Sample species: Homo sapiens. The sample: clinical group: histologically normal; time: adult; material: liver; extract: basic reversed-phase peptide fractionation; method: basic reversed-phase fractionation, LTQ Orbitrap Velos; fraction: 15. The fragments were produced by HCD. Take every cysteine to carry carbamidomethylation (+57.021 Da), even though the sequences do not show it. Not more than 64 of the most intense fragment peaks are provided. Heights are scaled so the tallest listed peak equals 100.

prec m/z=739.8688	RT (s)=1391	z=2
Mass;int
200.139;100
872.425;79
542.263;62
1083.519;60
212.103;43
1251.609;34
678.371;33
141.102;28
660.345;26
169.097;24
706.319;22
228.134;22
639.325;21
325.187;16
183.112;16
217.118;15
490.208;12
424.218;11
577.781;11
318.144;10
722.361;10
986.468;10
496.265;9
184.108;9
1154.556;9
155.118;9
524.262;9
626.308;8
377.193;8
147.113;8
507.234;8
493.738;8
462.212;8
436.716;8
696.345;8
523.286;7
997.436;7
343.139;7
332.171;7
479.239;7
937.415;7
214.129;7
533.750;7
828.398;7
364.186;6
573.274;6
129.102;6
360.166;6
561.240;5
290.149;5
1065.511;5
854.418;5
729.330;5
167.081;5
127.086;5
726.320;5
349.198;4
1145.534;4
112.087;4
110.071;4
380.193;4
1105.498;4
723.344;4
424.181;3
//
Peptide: NLPAPNPDHVGGYK (near certain)
Formula: C66H99N19O20
Precursor mass error: -5.6 ppm
Share of listed intensity explained: 67%
Bonds covered: 9 of 13
Source protein: Electrogenic aspartate/glutamate antiporter SLC25A13, mitochondrial (SLC25A13, Q9UJS0)
Measured neutral mass: 1477.723 Da
Annotation: immonium H 110.071; y1-18 129.102; internal-PA-28 141.102; y1 147.113; internal-PA 169.097; internal-PN-28 184.108; a2 200.139; internal-PN 212.103; b2 228.134; b3 325.187; internal-PAPN 380.193; internal-PNPD 424.181; y4 424.218; y8^2+ 436.716; y9^2+ 493.738; y5 523.286; y10-17^2+ 533.750; y10^2+ 542.263; internal-PNPDH 561.240; y11^2+ 577.781; y12^2+ 626.308; y6 660.345; y8-18 854.418; y8 872.425; y9 986.468; y10-18 1065.511; y10 1083.519; y11 1154.556; y12 1251.609